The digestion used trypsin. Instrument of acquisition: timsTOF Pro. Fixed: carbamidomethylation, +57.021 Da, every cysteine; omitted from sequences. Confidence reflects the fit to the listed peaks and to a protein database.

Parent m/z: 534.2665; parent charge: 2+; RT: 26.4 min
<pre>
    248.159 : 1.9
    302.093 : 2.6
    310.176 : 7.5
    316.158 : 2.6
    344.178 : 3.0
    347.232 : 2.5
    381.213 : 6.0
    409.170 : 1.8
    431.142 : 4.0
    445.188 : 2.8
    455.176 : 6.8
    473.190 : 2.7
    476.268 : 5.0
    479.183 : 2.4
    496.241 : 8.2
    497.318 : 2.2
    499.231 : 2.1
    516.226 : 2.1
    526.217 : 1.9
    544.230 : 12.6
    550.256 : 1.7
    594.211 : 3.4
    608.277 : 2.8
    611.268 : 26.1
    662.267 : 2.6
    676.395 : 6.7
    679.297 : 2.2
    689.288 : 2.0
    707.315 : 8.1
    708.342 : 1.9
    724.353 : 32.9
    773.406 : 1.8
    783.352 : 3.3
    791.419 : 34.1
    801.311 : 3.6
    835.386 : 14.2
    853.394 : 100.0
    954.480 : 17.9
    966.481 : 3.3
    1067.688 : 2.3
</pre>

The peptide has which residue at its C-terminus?
It is lysine (K).

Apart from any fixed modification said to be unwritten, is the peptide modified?
No, there is none to report.

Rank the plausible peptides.
TIEIDDAYK
Posterior probability: 99%

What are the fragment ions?
y2 310.176
y3 381.213
y4 496.241
y5 611.268
y6 724.353
y7 853.394
y8 966.481
b3 344.178
y7-18 835.386
int EIDD 473.190

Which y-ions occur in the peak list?
y2, y3, y4, y5, y6, y7 and y8.

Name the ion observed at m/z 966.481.
m/z 966.481, ion y8, the last 8 residues (IEIDDAYK), charge 1+.

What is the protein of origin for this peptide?
Murein L,D-transpeptidase YcbB/YkuD (SAMN05444388_102545, A0A1M5JI62), residues 212 to 220.

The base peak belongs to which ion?
The ion at m/z 853.394 is y7, corresponding to the last 7 residues (EIDDAYK), charge 1+.